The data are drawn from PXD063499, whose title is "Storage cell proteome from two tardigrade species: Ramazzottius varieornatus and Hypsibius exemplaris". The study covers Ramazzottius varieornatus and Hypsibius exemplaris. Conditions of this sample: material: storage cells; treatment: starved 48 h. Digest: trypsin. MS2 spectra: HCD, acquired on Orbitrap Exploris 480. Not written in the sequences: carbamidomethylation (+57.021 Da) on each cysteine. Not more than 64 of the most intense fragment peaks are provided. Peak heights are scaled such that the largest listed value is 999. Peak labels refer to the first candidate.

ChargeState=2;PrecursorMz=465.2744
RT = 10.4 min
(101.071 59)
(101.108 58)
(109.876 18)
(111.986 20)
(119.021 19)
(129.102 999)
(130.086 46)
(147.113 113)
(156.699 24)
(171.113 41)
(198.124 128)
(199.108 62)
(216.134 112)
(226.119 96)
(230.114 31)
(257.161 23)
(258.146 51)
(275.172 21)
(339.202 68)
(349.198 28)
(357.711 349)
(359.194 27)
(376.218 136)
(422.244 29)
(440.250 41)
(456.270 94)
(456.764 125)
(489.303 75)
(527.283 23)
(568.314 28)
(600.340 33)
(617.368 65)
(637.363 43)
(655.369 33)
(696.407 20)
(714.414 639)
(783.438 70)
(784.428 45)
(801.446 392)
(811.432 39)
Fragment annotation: y1 +K (147.113), y2 +Q (275.172), y3 +T (376.218), y4 +I (489.303), y5 +Q (617.368), y6 +P (714.414), y6++ (357.711), y7 +S (801.446), b2 +KS (216.134), b7 (783.438), y1-H2O (129.102), y1-NH3 (130.086), y2-H2O (257.161), y2-NH3 (258.146), y3-NH3 (359.194), y5-NH3 (600.340), y6-H2O (696.407), y6-NH3++ (349.198), y7-NH3 (784.428), b2-H2O (198.124), b2-NH3 (199.108), b6-H2O (637.363), a1 (101.108), precursor-H2O++ (456.270), precursor-NH3++ (456.764), PQ internal (226.119), TQ internal (230.114), PQI internal (339.202), PQIT internal (440.250), PQITQ internal (568.314), imm Q (101.071)
ID: KSPQITQK (firm)
Modifications: none
Monoisotopic mass: 928.5342 Da
Precursor mass error: +0.1 ppm
Cleavages seen: 7 of 7
From protein: Immunoglobulin I-set domain-containing protein (RvY_17945, A0A1D1W412)
Position in protein: 6-13